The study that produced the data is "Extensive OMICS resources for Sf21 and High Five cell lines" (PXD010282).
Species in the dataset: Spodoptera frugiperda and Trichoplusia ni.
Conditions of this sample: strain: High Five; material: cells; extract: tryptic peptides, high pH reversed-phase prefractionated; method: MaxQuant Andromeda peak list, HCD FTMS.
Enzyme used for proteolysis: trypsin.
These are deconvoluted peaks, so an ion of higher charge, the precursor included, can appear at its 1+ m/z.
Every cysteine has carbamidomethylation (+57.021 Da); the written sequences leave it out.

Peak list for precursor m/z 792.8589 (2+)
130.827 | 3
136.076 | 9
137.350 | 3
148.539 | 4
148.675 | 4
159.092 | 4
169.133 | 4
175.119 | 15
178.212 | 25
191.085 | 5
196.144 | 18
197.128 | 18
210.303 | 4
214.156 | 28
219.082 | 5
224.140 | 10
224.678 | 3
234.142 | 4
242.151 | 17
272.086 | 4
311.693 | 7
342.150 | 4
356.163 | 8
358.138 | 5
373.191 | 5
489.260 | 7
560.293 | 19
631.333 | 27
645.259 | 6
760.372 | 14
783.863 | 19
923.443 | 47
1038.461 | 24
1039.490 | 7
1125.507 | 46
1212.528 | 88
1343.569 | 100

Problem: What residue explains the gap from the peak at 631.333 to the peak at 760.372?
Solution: Here the gap is 129.039, a match for glutamate (E) with its residue mass of 129.043.

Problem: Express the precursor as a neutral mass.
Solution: First m/z − 1.00728, then × 2: 1583.703 Da.

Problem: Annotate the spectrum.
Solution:
y11	1343.569
y10	1212.528
y7	923.443
y9	1125.507
a2	214.156
y5	631.333
y8	1038.461
y4	560.293
parent-H2O(2+)	783.863
b2	242.151
y1	175.119
y6	760.372
b2-H2O	224.140
immonium Y	136.076
b3-NH3	356.163
y3	489.260
b6-NH3	645.259
MS-CO internal	191.085
b3	373.191
MS internal	219.082
immonium W	159.092

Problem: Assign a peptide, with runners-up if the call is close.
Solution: QLMSSDYEAAWQR
How sure: almost certain

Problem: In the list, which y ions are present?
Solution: y1, y3, y4, y5, y6, y7, y8, y9, y10 and y11.